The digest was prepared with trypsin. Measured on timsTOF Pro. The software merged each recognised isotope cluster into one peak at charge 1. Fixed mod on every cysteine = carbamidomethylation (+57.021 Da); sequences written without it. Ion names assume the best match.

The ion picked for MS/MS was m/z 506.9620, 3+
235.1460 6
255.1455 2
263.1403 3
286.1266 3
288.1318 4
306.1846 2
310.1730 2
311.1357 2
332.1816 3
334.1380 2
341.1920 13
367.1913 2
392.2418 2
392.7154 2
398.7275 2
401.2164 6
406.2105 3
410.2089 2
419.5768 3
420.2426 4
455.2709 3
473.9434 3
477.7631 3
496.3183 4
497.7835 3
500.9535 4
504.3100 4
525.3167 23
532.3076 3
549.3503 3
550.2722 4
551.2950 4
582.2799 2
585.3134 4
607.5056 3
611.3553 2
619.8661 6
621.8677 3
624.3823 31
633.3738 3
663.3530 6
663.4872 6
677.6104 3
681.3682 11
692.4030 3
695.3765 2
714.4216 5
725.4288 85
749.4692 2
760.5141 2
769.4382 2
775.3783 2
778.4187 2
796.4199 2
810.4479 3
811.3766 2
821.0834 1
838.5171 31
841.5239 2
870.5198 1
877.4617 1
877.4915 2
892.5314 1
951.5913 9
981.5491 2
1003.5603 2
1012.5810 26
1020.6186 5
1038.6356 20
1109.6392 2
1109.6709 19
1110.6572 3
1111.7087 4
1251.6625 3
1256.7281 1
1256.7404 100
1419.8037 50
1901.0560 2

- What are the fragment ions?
  341.1920,y3 +HGK
525.3167,y5 +AL
624.3823,y6 +V
725.4288,y7 +T
838.5171,y8 +L
951.5913,y9 +L
1038.6356,y10 +S
1109.6709,y11 +A
1256.7404,y12 +F
1419.8037,y13 +Y
263.1403,b2 +VY
410.2089,b3 +F
681.3682,b6 +ASL
1020.6186,y10-H2O
619.8661,y12-H2O(2+)
550.2722,b5-H2O
663.3530,b6-H2O
877.4915,b8-H2O
235.1460,a2
500.9535,precursor-H2O(3+)

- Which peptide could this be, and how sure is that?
  1. VYFASLLTVALHGK, probability 99%

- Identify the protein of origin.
  Plexin-B2 (Plxnb2, B2RXS4), residues 1352 to 1365 (other genes whose proteins hold it: 1).